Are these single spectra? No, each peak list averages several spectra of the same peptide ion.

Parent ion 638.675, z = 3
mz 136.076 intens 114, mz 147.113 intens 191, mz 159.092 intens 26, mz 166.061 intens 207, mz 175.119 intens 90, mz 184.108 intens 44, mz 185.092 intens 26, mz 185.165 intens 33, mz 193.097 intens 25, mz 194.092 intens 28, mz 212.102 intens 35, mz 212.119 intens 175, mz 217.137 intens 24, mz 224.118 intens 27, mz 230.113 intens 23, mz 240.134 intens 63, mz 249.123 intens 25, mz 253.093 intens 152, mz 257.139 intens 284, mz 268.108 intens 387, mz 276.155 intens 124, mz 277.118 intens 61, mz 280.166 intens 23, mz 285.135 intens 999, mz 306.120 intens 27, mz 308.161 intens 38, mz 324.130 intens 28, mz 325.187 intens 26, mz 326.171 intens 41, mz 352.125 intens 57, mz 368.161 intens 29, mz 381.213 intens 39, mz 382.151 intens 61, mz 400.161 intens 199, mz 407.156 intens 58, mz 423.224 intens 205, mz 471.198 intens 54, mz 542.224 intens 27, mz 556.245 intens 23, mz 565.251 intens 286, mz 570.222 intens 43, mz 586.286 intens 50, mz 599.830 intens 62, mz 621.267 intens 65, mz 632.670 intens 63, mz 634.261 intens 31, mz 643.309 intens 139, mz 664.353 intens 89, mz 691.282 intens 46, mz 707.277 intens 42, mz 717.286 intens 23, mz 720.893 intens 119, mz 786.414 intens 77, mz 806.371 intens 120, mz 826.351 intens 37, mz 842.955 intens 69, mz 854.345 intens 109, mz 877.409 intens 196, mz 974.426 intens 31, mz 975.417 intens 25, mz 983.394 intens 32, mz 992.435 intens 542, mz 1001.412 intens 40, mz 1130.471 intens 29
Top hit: QTLMLELQEASRLPER
ID confidence: 90%
Mods: none; Formula: C81H140N24O27S; Theoretical neutral mass: 1913.0040 Da; Cleavages seen: 6 of 15; Protein match: Arabinose 5-phosphate isomerase GutQ (gutQ, P17115)
What each peak is:
mz 136.076 intens 114 "n/a", mz 147.113 intens 191 "n/a", mz 159.092 intens 26 "n/a", mz 166.061 intens 207 "n/a", mz 175.119 intens 90 "y1", mz 184.108 intens 44 "n/a", mz 185.092 intens 26 "n/a", mz 185.165 intens 33 "n/a", mz 193.097 intens 25 "n/a", mz 194.092 intens 28 "n/a", mz 212.102 intens 35 "b2-H2O", mz 212.119 intens 175 "n/a", mz 217.137 intens 24 "n/a", mz 224.118 intens 27 "n/a", mz 230.113 intens 23 "b2", mz 240.134 intens 63 "n/a", mz 249.123 intens 25 "n/a", mz 253.093 intens 152 "n/a", mz 257.139 intens 284 "n/a", mz 268.108 intens 387 "n/a", mz 276.155 intens 124 "n/a", mz 277.118 intens 61 "n/a", mz 280.166 intens 23 "n/a", mz 285.135 intens 999 "n/a", mz 306.120 intens 27 "n/a", mz 308.161 intens 38 "n/a", mz 324.130 intens 28 "n/a", mz 325.187 intens 26 "b3-H2O", mz 326.171 intens 41 "b3-NH3", mz 352.125 intens 57 "n/a", mz 368.161 intens 29 "n/a", mz 381.213 intens 39 "n/a", mz 382.151 intens 61 "n/a", mz 400.161 intens 199 "n/a", mz 407.156 intens 58 "n/a", mz 423.224 intens 205 "n/a", mz 471.198 intens 54 "n/a", mz 542.224 intens 27 "n/a", mz 556.245 intens 23 "n/a", mz 565.251 intens 286 "n/a", mz 570.222 intens 43 "n/a", mz 586.286 intens 50 "n/a", mz 599.830 intens 62 "y10++", mz 621.267 intens 65 "n/a", mz 632.670 intens 63 "p-H2O+++", mz 634.261 intens 31 "n/a", mz 643.309 intens 139 "n/a", mz 664.353 intens 89 "y11++", mz 691.282 intens 46 "n/a", mz 707.277 intens 42 "n/a", mz 717.286 intens 23 "n/a", mz 720.893 intens 119 "y12++", mz 786.414 intens 77 "y13++", mz 806.371 intens 120 "n/a", mz 826.351 intens 37 "n/a", mz 842.955 intens 69 "y14++", mz 854.345 intens 109 "n/a", mz 877.409 intens 196 "n/a", mz 974.426 intens 31 "n/a", mz 975.417 intens 25 "n/a", mz 983.394 intens 32 "n/a", mz 992.435 intens 542 "n/a", mz 1001.412 intens 40 "n/a", mz 1130.471 intens 29 "n/a"

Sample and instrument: Origin (species): Escherichia coli. Method used for fragmentation: HCD.